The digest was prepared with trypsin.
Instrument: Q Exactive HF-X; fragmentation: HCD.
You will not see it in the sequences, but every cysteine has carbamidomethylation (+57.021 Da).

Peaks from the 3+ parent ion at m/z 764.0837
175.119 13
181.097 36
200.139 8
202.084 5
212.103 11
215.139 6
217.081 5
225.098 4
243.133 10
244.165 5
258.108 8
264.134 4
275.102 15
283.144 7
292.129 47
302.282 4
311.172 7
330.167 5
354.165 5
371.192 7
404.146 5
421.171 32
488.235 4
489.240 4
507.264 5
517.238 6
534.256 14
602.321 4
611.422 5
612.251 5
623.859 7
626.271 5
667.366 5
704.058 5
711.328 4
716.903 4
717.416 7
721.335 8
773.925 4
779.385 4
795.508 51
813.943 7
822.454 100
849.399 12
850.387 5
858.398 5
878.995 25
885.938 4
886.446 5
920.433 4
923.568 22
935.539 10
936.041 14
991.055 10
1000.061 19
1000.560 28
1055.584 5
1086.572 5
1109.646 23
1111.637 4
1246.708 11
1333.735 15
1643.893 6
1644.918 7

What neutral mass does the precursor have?
2289.229 Da, i.e. (m/z − 1.00728) × 3.

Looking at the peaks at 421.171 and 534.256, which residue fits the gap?
The residue matching the gap of 113.085 is leucine or isoleucine (L/I), residue mass 113.084.

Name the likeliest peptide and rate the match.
{"YQELLPNVSHWQPSPLLLR": 0.99}

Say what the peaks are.
822.454 [y14^2+], 795.508 [y7], 292.129 [b2], 421.171 [b3], 1000.560 [y17^2+ 13C], 878.995 [y15^2+], 1109.646 [y9], 923.568 [y8], 1000.061 [y17^2+], 275.102 [b2-NH3], 1333.735 [y11], 534.256 [b4], 936.041 [y16^2+ 13C], 175.119 [y1], 1246.708 [y10], 212.103 [internal PN], 991.055 [y17-H2O^2+], 243.133 [internal EL], 935.539 [y16^2+], 258.108 [internal QE], 813.943 [y14-NH3^2+], 371.192 [internal QEL], 311.172 [internal PNV], 623.859 [y10^2+], 1643.893 [y14], 215.139 [internal EL-CO], 1055.584 [y18-NH3^2+], 611.422 [y5], 667.366 [y11^2+], 404.146 [b3-NH3], 225.098 [internal SH], 264.134 [a2], 773.925 [y13^2+], 716.903 [y12^2+]

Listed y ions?
y1, y5, y7, y8, y9, y10, y11, y12, y13, y14, y15, y16 and y17.

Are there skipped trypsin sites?
None were missed.